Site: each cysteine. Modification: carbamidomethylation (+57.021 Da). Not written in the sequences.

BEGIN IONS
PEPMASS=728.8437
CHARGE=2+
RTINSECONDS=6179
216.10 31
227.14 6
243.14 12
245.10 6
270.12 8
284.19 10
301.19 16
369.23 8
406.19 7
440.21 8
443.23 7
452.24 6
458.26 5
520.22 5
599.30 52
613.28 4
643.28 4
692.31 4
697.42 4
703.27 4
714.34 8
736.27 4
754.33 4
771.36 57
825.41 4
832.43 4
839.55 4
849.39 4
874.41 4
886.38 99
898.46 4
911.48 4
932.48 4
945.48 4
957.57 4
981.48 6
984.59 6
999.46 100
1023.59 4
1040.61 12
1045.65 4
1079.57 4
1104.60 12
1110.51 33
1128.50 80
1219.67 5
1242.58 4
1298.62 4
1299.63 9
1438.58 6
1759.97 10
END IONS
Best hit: SAGLELDGDFGGYR 0.90
Modifications: none | Mass error: +6.7 ppm | Intensity explained: 67% | Bond coverage: 9 of 13 | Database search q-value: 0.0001 | Observed mass: 1455.673 Da | Residues whose order the peaks leave open: S1-A2, G11-R14
Fragment assignments:
m/z 216.10: b3
m/z 440.21: b5-H2O
m/z 452.24: y4
m/z 599.30: y5
m/z 714.34: y6
m/z 754.33: y7-NH3
m/z 771.36: y7
m/z 886.38: y8
m/z 999.46: y9
m/z 1110.51: y10-H2O
m/z 1128.50: y10
m/z 1298.62: y12

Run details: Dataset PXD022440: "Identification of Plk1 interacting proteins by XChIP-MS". Species of origin: Xenopus laevis. Formaldehyde cross-linked nuclei, sonication, immunoprecipitation with anti-Plk1 or pre-immune serum on protein A Sepharose, short SDS-PAGE, in-gel trypsin digestion; nanoRSLC C18 75 cm, 180 min gradient, TripleTOF 4600, DDA top 20 CID. Recorded for this sample: material: chromatin immunoprecipitate from sperm nuclei replicated in egg extract; extract: formaldehyde cross-linked chromatin immunoprecipitation, in-gel tryptic digest. Digestion was done with trypsin. Instrument used: TripleTOF 4600.